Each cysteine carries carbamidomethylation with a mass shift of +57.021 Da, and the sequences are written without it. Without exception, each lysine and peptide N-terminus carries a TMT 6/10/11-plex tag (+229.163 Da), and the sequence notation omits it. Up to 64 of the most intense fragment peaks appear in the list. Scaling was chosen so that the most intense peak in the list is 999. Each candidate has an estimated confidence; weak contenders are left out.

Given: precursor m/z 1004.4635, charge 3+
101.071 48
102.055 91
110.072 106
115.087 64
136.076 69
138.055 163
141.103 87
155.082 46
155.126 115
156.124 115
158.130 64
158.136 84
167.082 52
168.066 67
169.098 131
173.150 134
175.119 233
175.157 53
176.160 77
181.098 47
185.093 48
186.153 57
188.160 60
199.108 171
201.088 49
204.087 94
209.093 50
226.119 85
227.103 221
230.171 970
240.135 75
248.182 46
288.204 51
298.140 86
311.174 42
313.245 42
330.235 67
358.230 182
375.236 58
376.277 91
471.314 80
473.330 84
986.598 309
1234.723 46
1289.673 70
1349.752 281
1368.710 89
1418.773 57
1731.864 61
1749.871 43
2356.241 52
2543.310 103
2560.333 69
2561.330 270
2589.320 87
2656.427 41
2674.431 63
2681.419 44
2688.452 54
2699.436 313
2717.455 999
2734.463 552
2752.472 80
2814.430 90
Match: QINYKEDS(ph)ES(ph)DGS(ph)QKSLR (prob. 0.85); alternatively QINYKEDS(ph)ES(ph)DGSQKS(ph)LR (prob. 0.05)
These differ only in where the modification sits.
Elemental formula: C109[13C]12H201N29[15N]3O50P3
Mass error: -0.3 ppm
Backbone bonds with an ion: 7 of 17
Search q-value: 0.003
Protein: Remodeling and spacing factor 1 (RSF1, Q96T23)
Position in protein: 1214-1231
Protein's organism: Homo sapiens
Measured neutral mass: 3010.369 Da
Matched peaks for the first candidate: 175.119 y1 +R, 288.204 y2 +L, 375.236 y3 +S, 358.230 b1 +Q, 471.314 b2 +I, 1234.723 b6, 1349.752 b7 +D, 986.598 y7-H3PO4, 1418.773 b8-H3PO4, 330.235 a1, 101.071 Imm-Q, 102.055 Imm-E, 136.076 Imm-Y, 230.171 tag ion

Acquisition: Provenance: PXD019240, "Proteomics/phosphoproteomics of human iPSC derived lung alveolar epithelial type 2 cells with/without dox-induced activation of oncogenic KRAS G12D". In terms of species, the sample is from Homo sapiens. enzyme=trypsin. For these measurements the instrument was Q Exactive HF-X. Processing: isotope clusters collapsed and converted to charge 1; other peaks left as measured.